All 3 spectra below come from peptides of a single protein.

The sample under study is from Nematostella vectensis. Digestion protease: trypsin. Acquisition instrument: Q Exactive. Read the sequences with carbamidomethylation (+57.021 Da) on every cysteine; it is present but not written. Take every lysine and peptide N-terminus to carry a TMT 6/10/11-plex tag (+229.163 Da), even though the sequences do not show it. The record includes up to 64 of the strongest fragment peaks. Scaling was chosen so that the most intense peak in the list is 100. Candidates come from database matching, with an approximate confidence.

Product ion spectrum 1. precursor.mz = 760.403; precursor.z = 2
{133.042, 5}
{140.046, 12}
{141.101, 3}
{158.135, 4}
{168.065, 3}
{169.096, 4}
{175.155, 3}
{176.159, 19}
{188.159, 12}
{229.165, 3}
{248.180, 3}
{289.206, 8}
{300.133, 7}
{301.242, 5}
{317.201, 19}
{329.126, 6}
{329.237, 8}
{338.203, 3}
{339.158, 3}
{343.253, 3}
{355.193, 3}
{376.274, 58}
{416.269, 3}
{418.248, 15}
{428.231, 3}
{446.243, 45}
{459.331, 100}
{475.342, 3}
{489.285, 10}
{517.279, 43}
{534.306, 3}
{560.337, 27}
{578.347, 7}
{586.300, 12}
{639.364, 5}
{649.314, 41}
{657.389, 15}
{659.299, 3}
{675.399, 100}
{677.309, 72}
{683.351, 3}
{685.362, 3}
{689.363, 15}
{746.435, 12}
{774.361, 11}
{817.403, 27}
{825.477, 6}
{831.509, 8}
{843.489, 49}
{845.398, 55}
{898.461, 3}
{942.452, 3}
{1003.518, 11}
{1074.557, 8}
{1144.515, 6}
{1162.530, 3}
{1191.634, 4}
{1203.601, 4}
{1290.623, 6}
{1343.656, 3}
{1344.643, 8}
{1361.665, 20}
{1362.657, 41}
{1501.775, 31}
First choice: SEACPAPW[Oxidation]K [strong]
Peak labels: 133.042 Imm-C(cam), 141.101 internal-PA-28, 169.096 internal-PA, 289.206 a1, 300.133 internal-PW[Oxidation], 317.201 b1, 329.126 internal-ACP, 376.274 y1, 418.248 a2, 428.231 b2-18, 446.243 b2, 489.285 a3, 517.279 b3, 560.337 y2-18, 578.347 y2, 649.314 a4, 657.389 y3-18, 659.299 b4-18, 675.399 y3, 677.309 b4, 746.435 y4, 774.361 b5, 817.403 a6, 843.489 y5, 845.398 b6, 942.452 b7, 1003.518 y6, 1074.557 y7, 1144.515 b8, 1203.601 y8

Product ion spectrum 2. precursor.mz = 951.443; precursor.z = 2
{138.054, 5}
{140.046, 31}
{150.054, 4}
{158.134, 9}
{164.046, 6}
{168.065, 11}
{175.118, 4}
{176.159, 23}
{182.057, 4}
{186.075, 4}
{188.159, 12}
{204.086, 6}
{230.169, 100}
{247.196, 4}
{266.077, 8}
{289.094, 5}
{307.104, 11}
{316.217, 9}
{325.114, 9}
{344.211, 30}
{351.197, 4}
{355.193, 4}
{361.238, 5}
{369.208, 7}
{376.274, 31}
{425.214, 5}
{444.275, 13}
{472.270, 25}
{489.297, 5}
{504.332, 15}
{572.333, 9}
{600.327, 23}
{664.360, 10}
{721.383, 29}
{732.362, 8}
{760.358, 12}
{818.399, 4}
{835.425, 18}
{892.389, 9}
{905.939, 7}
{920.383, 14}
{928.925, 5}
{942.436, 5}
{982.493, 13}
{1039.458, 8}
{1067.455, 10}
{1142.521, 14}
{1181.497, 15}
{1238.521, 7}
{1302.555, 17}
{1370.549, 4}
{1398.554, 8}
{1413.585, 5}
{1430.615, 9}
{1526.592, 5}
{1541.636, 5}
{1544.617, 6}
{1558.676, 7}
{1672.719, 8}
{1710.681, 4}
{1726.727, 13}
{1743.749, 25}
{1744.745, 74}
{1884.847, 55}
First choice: NQQCCFNGCQK [very strong]
Peak labels: 230.169 tag ion, 289.094 internal-QC, 316.217 a1, 344.211 b1, 376.274 y1, 444.275 a2, 472.270 b2, 504.332 y2, 572.333 a3, 600.327 b3, 664.360 y3, 721.383 y4, 732.362 a4, 760.358 b4, 818.399 y5-17, 835.425 y5, 892.389 a5, 920.383 b5, 942.436 parent-18^2, 982.493 y6, 1039.458 a6, 1067.455 b6, 1142.521 y7, 1181.497 b7, 1238.521 b8, 1302.555 y8, 1370.549 a9, 1398.554 b9, 1413.585 y9-17, 1430.615 y9, 1541.636 y10-17, 1558.676 y10

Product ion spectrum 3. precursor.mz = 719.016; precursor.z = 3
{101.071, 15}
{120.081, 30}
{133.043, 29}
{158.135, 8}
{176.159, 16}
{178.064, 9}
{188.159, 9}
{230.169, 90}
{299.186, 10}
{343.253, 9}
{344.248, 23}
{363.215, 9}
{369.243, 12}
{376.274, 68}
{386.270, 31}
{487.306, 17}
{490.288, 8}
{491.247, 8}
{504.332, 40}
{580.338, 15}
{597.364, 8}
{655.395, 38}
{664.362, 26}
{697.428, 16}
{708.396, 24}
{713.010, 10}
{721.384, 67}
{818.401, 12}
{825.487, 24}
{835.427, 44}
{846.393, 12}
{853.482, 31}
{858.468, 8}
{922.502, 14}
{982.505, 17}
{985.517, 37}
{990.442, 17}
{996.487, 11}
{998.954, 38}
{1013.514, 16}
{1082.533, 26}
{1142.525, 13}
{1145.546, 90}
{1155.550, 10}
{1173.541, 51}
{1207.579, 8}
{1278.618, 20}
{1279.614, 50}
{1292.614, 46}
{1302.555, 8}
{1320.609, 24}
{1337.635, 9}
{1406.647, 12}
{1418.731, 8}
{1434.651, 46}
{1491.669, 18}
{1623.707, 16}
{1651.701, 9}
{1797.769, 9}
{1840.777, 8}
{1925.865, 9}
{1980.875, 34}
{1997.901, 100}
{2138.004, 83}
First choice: RPNQQCCFNGCQK [very strong]
Peak labels: 101.071 Imm-Q, 120.081 Imm-F, 133.043 Imm-C(cam), 230.169 tag ion, 299.186 b3^2, 363.215 b4^2, 376.274 y1, 386.270 b1, 487.306 y2-17, 504.332 y2, 580.338 b3-17, 597.364 b3, 664.362 y3, 708.396 b4-17, 713.010 parent-18^3, 721.384 y4, 818.401 y5-17, 825.487 a5, 835.427 y5, 853.482 b5, 985.517 a6, 996.487 b6-17, 1013.514 b6, 1142.525 y7, 1145.546 a7, 1173.541 b7, 1292.614 a8, 1302.555 y8, 1320.609 b8, 1406.647 a9, 1434.651 b9, 1491.669 b10, 1623.707 a11, 1651.701 b11

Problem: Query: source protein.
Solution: WAP domain-containing protein (NEMVEDRAFT_v1g113727, A7SCV5).

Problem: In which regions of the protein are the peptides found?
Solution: RPNQQCCFNGCQK (194-206), NQQCCFNGCQK (196-206), SEACPAPWK (221-229).

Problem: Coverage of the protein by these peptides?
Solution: Out of 326 residues, 22; that is 7%.